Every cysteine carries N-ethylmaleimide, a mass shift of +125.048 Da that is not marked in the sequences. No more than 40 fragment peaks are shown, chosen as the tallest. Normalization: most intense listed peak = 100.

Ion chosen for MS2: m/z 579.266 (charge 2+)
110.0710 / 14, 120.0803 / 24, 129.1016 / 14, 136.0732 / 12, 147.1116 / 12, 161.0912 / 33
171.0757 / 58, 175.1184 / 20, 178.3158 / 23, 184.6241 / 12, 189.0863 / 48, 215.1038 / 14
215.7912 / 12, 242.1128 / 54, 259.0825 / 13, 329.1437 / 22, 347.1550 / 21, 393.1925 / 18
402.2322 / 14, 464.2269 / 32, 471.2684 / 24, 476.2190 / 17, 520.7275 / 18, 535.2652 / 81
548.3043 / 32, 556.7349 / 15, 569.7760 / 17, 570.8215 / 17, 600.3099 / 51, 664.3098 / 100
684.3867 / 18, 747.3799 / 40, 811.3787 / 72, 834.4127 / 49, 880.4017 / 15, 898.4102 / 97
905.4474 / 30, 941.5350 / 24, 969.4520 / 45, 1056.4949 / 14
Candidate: TSASFEAAM(ox)AR
ID confidence: 99%
Modifications: oxidation on M9
Chemical formula: C47H76N14O18S
Monoisotopic mass: 1156.5183 Da
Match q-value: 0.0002
Residues the ladder does not order: M9-A10
Annotation: y_1 at 175.1184 | y_3 at 393.1925 | y_4 at 464.2269 | y_5 at 535.2652 | y_6 at 664.3098 | y_7 at 811.3787 | y_8 at 898.4102 | y_9 at 969.4520 | y_10 at 1056.4949 | b_2 at 189.0863 | b_4 at 347.1550 | y_5-CH4SO at 471.2684 | y_6-CH4SO at 600.3099 | y_7-CH4SO at 747.3799 | y_8-CH4SO at 834.4127 | y_8-H2O at 880.4017 | y_9-CH4SO at 905.4474 | b_2-H2O at 171.0757 | b_3-H2O at 242.1128 | b_4-H2O at 329.1437 | b_5-H2O at 476.2190 | a_2 at 161.0912 | imm F at 120.0803

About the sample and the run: The study's record names Yarrowia lipolytica and Rhodotorula toruloides. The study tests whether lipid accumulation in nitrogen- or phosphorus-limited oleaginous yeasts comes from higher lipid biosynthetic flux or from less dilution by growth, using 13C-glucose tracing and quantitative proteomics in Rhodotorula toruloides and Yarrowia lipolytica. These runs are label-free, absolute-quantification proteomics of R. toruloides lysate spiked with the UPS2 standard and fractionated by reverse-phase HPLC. Sample details: strain: IFO0880; material: cells; method: label-free data-dependent acquisition, Orbitrap Fusion Lumos. Peptides were generated by digestion with trypsin. Precursor fragmentation: HCD.